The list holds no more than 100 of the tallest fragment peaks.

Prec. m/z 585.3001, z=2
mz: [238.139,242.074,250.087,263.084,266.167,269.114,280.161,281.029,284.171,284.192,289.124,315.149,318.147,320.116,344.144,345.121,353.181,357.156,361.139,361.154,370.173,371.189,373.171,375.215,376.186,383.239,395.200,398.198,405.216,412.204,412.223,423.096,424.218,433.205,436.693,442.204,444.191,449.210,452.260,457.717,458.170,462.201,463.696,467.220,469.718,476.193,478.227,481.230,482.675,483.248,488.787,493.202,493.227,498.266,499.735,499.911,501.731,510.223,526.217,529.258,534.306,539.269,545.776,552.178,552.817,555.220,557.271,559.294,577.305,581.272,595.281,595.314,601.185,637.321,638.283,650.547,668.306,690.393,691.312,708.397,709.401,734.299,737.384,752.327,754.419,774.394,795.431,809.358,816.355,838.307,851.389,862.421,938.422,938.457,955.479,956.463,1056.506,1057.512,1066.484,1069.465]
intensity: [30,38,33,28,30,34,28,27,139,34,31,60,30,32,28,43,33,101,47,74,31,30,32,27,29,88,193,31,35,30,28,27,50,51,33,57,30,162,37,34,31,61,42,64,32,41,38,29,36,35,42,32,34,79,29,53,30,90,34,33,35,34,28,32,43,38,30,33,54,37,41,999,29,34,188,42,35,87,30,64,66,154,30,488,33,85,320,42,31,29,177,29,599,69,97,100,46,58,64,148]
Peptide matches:
1) LTC(cam)SIPDVHK - near certain, 99%
Molecular formula: C50H84N14O16S
Monoisotopic mass: 1168.5910 Da
Precursor mass error: -4.6 ppm
Bonds covered: 8 of 9
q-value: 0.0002
Precursor neutral mass: 1168.586 Da
Identified fragments: 284.171 (y2), 357.156 (b3-H2O), 361.154 (C(cam)SI internal), 383.239 (y3), 444.191 (b4-H2O), 449.210 (PDVH internal), 462.201 (b4), 469.718 (y8-NH3²⁺), 478.227 (y8²⁺), 498.266 (y4), 557.271 (b5-H2O), 577.305 (y5-H2O), 595.314 (y5), 690.393 (y6-H2O), 708.397 (y6), 795.431 (y7), 955.479 (y8), 1056.506 (y9), 1057.512 (y9+i)
Apparently also in the isolation window: VMSVNGADYGR/2 at m/z 584.77, with 318.147 (b3), 395.200 (y3), 638.283 (y6), 752.327 (y7), 938.422 (y9), 1069.465 (y10)

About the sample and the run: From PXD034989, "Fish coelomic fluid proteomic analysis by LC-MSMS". The protease here was trypsin. MS instrument: timsTOF Pro.